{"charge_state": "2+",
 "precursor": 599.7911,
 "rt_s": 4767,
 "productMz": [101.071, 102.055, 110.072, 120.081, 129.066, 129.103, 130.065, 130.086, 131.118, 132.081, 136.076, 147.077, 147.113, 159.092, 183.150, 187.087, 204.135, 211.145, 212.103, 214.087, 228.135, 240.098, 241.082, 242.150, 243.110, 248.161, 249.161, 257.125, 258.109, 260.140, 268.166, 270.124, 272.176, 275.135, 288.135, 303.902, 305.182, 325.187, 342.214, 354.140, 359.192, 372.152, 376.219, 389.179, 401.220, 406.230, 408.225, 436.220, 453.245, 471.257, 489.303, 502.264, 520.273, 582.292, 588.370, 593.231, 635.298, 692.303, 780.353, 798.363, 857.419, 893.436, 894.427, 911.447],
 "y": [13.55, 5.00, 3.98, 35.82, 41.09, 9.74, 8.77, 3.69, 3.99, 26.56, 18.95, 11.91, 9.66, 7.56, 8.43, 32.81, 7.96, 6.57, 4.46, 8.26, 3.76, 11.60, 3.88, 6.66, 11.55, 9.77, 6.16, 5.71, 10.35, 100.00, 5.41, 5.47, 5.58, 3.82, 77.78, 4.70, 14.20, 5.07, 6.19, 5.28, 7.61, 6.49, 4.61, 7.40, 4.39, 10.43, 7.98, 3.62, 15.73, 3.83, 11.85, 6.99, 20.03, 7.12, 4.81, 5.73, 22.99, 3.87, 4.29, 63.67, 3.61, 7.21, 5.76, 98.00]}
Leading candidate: TWLYDNTTGK - 99%
Modifications: none | Molecular formula: C54H79N13O18 | Precursor mass error: +0.9 ppm | Share of listed intensity explained: 55% | Cleavages seen: 8 of 9 | Protein match: Protein-glutamine gamma-glutamyltransferase E (TGM3, Q08188) | Protein positions: 399-408 | Observed mass: 1197.568 Da | Order not fixed by the main ion series: T1-W2
Peak assignments: a2 at 260.140; y8 at 911.447; b2 at 288.135; y7 at 798.363; y6 at 635.298; y5 at 520.273; immonium Y at 136.076; y3 at 305.182; y4 at 406.230; y1-18 at 129.103; y1 at 147.113; y2 at 204.135; immonium W at 159.092; y8-18 at 893.436; y5-18 at 502.264; y8-17 at 894.427; b2-18 at 270.124; b3 at 401.220; y7-18 at 780.353; y1-17 at 130.086

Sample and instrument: Sample origin: Homo sapiens. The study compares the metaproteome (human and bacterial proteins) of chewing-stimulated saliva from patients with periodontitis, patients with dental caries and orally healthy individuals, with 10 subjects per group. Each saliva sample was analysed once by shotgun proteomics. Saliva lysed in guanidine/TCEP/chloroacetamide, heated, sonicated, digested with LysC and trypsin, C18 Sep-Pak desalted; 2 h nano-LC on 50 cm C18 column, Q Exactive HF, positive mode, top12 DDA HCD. Sample details: material: stimulated saliva; extract: LysC and trypsin digest; method: nano-LC C18 reversed phase, Q Exactive HF, top12 DDA HCD. Fragmentation mode: HCD.